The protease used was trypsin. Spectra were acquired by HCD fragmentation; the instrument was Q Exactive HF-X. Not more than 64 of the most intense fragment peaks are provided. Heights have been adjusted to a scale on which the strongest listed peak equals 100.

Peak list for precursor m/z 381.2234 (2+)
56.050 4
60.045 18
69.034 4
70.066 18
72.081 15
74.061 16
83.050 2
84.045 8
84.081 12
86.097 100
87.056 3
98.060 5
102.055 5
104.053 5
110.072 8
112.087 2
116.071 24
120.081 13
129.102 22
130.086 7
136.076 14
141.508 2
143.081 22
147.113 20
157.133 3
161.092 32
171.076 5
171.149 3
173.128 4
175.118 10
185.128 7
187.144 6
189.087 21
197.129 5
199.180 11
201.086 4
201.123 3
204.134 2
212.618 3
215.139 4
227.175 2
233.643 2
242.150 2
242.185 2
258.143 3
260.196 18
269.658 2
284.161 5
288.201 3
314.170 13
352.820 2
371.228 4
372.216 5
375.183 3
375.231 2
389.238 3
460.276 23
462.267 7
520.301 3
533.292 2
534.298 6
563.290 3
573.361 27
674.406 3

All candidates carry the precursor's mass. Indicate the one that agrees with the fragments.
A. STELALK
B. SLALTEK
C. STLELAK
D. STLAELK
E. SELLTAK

D, sequence STLAELK. Count the b and y ions that match: 5 for A, 3 for B, 5 for C, 7 for D and 2 for E.

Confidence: high, 99%
Annotated peaks:
60.045 → a1+
74.061 → immonium T
84.045 → immonium E-H2O
84.081 → immonium K-NH3
86.097 → immonium L/I
102.055 → immonium E
129.102 → y1-H2O+
130.086 → y1-NH3+
147.113 → y1+
157.133 → LA-CO internal
161.092 → a2+
171.076 → b2-H2O+
185.128 → LA internal
187.144 → TL-CO internal
189.087 → b2+
197.129 → TL-H2O internal
201.086 → AE internal
215.139 → TL internal
242.185 → y2-H2O+
260.196 → y2+
284.161 → b3-H2O+
314.170 → LAE internal
371.228 → y3-H2O+
372.216 → precursor-H2O++
389.238 → y3+
460.276 → y4+
573.361 → y5+
674.406 → y6+